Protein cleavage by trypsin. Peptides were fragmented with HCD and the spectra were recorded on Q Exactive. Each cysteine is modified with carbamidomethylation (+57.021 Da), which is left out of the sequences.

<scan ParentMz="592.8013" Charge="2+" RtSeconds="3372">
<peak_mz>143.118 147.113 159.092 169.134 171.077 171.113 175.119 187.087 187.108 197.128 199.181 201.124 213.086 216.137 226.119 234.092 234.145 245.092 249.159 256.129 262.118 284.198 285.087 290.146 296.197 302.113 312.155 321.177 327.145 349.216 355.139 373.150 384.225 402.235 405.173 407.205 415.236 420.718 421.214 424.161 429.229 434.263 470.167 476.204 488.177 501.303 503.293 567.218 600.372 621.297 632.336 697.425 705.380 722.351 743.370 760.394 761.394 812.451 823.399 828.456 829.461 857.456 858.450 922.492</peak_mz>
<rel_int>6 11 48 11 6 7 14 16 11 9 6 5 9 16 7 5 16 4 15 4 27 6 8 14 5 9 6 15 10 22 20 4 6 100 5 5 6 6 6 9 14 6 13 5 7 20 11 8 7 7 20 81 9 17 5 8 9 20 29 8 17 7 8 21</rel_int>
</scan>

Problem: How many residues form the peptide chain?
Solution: It has 11 residues.

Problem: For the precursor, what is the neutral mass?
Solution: Multiplying (m/z − 1.00728) by 2 gives a neutral mass of 1183.588 Da.

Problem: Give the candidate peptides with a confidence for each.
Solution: EGWDPVVPASK
Confidence: very high

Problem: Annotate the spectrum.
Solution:
y1	147.113
Imm-W	159.092
internal PV-CO	169.134
internal PV	197.128
internal DP	213.086
y2-H2O	216.137
y2	234.145
internal PAS	256.129
internal PVV	296.197
internal WD	302.113
internal DPV	312.155
y7(2+)	349.216
b3-H2O	355.139
b3	373.150
y4-H2O	384.225
y4	402.235
b4-H2O	470.167
b4	488.177
y5	501.303
b5-H2O	567.218
y6	600.372
y7	697.425
y8	812.451

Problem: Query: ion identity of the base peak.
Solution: m/z 402.235 represents y4, namely the last 4 residues (PASK), charge 1+.